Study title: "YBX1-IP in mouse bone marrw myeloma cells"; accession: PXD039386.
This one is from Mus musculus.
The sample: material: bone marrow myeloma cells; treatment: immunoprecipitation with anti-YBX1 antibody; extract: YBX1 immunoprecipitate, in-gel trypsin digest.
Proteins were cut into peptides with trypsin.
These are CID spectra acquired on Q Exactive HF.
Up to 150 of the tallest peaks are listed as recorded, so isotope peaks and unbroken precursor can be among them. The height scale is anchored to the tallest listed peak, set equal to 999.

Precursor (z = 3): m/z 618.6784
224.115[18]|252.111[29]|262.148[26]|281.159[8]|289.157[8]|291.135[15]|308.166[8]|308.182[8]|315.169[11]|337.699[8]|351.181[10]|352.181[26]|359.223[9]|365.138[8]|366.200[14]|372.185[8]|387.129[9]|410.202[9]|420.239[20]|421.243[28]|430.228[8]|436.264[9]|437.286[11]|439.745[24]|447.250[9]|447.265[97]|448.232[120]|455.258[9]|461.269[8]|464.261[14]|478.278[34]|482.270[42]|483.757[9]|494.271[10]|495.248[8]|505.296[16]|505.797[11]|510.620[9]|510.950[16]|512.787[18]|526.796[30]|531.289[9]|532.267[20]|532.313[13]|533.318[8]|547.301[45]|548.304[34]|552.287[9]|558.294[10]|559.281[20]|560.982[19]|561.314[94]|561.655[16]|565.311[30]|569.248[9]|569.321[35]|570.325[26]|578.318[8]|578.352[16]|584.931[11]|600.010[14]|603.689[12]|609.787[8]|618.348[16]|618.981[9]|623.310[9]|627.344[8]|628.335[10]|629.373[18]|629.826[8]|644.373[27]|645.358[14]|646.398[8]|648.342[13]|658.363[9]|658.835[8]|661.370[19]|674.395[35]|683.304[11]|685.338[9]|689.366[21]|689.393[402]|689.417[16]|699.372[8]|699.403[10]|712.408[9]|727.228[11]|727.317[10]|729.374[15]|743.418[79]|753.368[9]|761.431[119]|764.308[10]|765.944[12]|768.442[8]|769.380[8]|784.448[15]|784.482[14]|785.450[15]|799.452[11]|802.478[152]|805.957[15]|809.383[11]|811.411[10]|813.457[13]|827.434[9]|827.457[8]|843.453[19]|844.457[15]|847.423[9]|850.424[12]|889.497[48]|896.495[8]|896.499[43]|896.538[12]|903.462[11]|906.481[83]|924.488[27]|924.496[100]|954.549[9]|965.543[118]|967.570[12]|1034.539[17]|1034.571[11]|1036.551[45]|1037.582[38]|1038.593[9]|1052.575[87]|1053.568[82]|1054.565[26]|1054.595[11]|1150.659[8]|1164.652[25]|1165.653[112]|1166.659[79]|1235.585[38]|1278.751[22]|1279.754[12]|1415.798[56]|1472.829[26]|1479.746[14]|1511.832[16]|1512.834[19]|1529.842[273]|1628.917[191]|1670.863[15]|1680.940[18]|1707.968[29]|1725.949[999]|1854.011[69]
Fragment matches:
1725.949,y15
689.393,y5
1529.842,y13
1628.917,y14
802.478,y6
448.232,int. PVGGH
965.543,y7
1165.653,b12
447.265,y3
561.314,int. PVGGHI
1052.575,y8
1166.659,b12 M+1
1415.798,y11
889.497,b10
526.796,y8++
1707.968,y15-H2O
252.111,int. GGH
262.148,y2
1472.829,y12
1278.751,y10
689.366,b8
559.281,y4-NH3
1512.834,y13-NH3
1034.539,b11-H2O
1511.832,y13-H2O
784.448,b9-H2O
805.957,y14-H2O++
785.450,b9-H2O M+1
784.482,y6-H2O
1279.754,y10 M+1
315.169,int. EK[+57.0215]
1034.571,y8-H2O
699.403,y11-H2O++
558.294,y4-H2O
Peptide: GAPVGGHILSYLLEK[+57.0215]SR
Probability correct: 85%
Other contenders: none
Modifications: carbamidomethylation on K15; Calculated monoisotopic mass: 1853.0159 Da; Cleavages seen: 13 of 16; From protein: Unconventional myosin-Ic (Myo1c, Q9WTI7); Location: 210-226; Organism: Mus musculus; Observed mass: 1853.013 Da; Residues whose order the peaks leave open: G1-A2, L13-E14, S16-R17